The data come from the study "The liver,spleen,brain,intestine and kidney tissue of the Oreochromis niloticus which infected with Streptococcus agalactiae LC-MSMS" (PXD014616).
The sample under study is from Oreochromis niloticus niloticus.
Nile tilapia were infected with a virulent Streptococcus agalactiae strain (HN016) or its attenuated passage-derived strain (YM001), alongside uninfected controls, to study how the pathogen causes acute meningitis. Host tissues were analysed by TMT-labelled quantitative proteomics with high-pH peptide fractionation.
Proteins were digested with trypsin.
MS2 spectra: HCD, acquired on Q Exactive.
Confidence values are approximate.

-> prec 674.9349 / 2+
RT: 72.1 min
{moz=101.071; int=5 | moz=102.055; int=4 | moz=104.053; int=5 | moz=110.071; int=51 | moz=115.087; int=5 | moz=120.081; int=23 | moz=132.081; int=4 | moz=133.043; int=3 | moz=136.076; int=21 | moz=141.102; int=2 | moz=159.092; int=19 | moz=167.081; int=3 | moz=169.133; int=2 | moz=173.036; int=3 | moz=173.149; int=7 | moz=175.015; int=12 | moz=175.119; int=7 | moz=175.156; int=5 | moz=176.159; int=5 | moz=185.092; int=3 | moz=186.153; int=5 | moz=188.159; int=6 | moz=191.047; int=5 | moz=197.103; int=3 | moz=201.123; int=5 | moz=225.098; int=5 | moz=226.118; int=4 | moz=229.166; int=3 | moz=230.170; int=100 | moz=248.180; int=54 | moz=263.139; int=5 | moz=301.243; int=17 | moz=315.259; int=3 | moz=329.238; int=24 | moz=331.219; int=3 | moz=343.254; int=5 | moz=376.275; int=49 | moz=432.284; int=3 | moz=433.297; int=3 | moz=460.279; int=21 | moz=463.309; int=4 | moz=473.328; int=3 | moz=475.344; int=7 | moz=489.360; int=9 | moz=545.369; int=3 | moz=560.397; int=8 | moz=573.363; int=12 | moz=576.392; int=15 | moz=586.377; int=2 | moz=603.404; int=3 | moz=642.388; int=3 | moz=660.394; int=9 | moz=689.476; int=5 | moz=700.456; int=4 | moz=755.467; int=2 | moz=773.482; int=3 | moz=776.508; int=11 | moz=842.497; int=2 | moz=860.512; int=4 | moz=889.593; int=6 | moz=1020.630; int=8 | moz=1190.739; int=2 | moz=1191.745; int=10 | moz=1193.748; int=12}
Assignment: (tmt)-VMISISLK(tmt)
P(correct): 99%
Modifications: a TMT 6/10/11-plex tag on the N-terminus and a TMT 6/10/11-plex tag on K8
Formula: C56[13C]8H115N11[15N]2O15S
Share of listed intensity explained: 47%
Bonds covered: 7 of 7
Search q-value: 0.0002
Protein: Actin related protein 2/3 complex, subunit 2 (ARPC2, A0A669C0Z2)
Position in protein: 152-159
Measured neutral mass: 1347.855 Da
Order not fixed by the main ion series: none
Interpreted peaks:
{moz=101.071; int=5; id=none | moz=102.055; int=4; id=none | moz=104.053; int=5; id=imm. M | moz=110.071; int=51; id=none | moz=115.087; int=5; id=none | moz=120.081; int=23; id=none | moz=132.081; int=4; id=none | moz=133.043; int=3; id=none | moz=136.076; int=21; id=none | moz=141.102; int=2; id=none | moz=159.092; int=19; id=none | moz=167.081; int=3; id=none | moz=169.133; int=2; id=none | moz=173.036; int=3; id=none | moz=173.149; int=7; id=none | moz=175.015; int=12; id=none | moz=175.119; int=7; id=none | moz=175.156; int=5; id=none | moz=176.159; int=5; id=none | moz=185.092; int=3; id=none | moz=186.153; int=5; id=none | moz=188.159; int=6; id=none | moz=191.047; int=5; id=none | moz=197.103; int=3; id=none | moz=201.123; int=5; id=none | moz=225.098; int=5; id=none | moz=226.118; int=4; id=none | moz=229.166; int=3; id=none | moz=230.170; int=100; id=cleaved tag | moz=248.180; int=54; id=none | moz=263.139; int=5; id=none | moz=301.243; int=17; id=a1 | moz=315.259; int=3; id=none | moz=329.238; int=24; id=b1 | moz=331.219; int=3; id=none | moz=343.254; int=5; id=none | moz=376.275; int=49; id=y1 | moz=432.284; int=3; id=a2 | moz=433.297; int=3; id=none | moz=460.279; int=21; id=b2 | moz=463.309; int=4; id=none | moz=473.328; int=3; id=none | moz=475.344; int=7; id=none | moz=489.360; int=9; id=y2 | moz=545.369; int=3; id=a3 | moz=560.397; int=8; id=none | moz=573.363; int=12; id=b3 | moz=576.392; int=15; id=y3 | moz=586.377; int=2; id=none | moz=603.404; int=3; id=none | moz=642.388; int=3; id=b4-H2O | moz=660.394; int=9; id=b4 | moz=689.476; int=5; id=y4 | moz=700.456; int=4; id=none | moz=755.467; int=2; id=b5-H2O | moz=773.482; int=3; id=b5 | moz=776.508; int=11; id=y5 | moz=842.497; int=2; id=b6-H2O | moz=860.512; int=4; id=b6 | moz=889.593; int=6; id=y6 | moz=1020.630; int=8; id=y7 | moz=1190.739; int=2; id=none | moz=1191.745; int=10; id=none | moz=1193.748; int=12; id=none}